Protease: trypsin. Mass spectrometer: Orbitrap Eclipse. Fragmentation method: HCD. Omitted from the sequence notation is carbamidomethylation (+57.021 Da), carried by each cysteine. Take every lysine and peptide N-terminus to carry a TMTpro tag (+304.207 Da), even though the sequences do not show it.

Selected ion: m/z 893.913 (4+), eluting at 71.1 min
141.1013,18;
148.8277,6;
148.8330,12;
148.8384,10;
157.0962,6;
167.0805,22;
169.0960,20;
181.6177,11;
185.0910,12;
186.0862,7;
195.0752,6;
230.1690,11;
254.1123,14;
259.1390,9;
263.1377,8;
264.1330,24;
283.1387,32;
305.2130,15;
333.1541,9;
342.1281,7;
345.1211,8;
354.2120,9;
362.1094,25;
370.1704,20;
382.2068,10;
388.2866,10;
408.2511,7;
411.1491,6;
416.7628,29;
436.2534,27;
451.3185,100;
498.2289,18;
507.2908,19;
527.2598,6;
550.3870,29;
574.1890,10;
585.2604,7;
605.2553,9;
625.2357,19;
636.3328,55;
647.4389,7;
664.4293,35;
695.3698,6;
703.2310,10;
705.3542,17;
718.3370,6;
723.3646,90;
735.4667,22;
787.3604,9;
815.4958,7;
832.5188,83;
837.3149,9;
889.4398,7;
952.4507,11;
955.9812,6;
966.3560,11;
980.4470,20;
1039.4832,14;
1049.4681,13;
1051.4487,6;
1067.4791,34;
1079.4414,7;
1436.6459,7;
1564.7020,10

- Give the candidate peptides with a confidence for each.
  MAESPCSPSGQQPPS[+79.9663]PPS[+79.9663]PDELPANVK
Certainty: 0.99

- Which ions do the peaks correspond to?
  451.32 -> y(1) | 723.36 -> b(4) | 832.52 -> y(5) | 636.33 -> b(3) | 664.43 -> y(3) | 1067.48 -> b(7) | 283.14 -> int PAN | 416.76 -> y(5)^2 | 550.39 -> y(2) | 436.25 -> b(1) | 362.11 -> int PPS[+79.9663] | 735.47 -> y(4) | 167.08 -> int SP-H2O | 370.17 -> int PSGQ | 980.45 -> b(6) | 169.10 -> int PA | 507.29 -> b(2) | 498.23 -> int PSGQQ | 141.10 -> int PA-CO | 705.35 -> b(4)-H2O | 305.21 -> intact tag | 1039.48 -> a(7) | 1049.47 -> b(7)-H2O | 185.09 -> int SP | 952.45 -> a(6) | 382.21 -> int PANV | 703.23 -> int PPS[+79.9663]PDE | 574.19 -> int PPS[+79.9663]PD | 1564.70 -> b(12) | 345.12 -> int SPC | 1436.65 -> b(11) | 342.13 -> int PDE | 815.50 -> y(5)-NH3 | 186.09 -> int GQ | 408.25 -> y(5)-NH3^2 | 157.10 -> int SP-CO | 695.37 -> a(4) | 955.98 -> y(15)-H3PO4^2

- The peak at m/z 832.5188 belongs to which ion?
  Peak m/z 832.5188 -> y(5): the last 5 residues (PANVK), charge 1+.